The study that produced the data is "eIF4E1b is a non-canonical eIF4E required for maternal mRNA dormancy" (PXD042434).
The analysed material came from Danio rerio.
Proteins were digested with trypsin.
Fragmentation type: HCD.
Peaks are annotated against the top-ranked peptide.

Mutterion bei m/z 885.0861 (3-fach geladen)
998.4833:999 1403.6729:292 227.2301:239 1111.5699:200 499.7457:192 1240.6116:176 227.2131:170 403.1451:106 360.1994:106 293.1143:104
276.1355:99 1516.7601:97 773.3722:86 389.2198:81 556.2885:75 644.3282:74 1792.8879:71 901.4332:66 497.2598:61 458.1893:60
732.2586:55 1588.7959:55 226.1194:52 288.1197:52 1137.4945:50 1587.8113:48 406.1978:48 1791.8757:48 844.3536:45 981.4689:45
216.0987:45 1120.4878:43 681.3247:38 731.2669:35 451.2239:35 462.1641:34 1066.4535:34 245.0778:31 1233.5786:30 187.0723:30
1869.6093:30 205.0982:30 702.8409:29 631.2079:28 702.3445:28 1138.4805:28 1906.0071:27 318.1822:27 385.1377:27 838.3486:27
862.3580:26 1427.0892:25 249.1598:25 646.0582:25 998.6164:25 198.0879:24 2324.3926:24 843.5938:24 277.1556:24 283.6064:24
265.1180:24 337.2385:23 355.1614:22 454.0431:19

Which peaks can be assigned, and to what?
360.1994 y3 | 497.2598 y4 | 644.3282 y5 | 773.3722 y6 | 901.4332 y7 | 451.2239 y7++ | 998.4833 y8 | 499.7457 y8++ | 1111.5699 y9 | 556.2885 y9++ | 1240.6116 y10 | 1403.6729 y11 | 702.3445 y11++ | 1516.7601 y12 | 1587.8113 y13 | 1791.8757 y15 | 288.1197 b3 | 403.1451 b4 | 862.3580 b8 | 1066.4535 b10 | 1137.4945 b11 | 385.1377 b4-H2O | 631.2079 b6-NH3 | 731.2669 b7-H2O | 732.2586 b7-NH3 | 844.3536 b8-H2O | 187.0723 int. GE | 198.0879 int. NT-H2O | 205.0982 int. GF | 216.0987 int. NT | 226.1194 int. PQ | 245.0778 int. ED | 249.1598 int. IY-CO | 265.1180 int. YE-CO | 276.1355 int. GFA | 277.1556 int. IY | 293.1143 int. YE | 318.1822 int. IGF | 355.1614 int. PQE | 389.2198 int. IGFA | 406.1978 int. IYE | 462.1641 int. DMNT | 702.8409 y11++ iso1 | 1792.8879 y15 iso1

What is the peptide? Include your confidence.
TGEDMNTIGFAIYELPQEFHGQR
Probability correct: 99%
Lower-ranked matches: none

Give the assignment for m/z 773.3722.
Peak at m/z 773.3722, assigned y6: the last 6 residues (EFHGQR), charge 1+.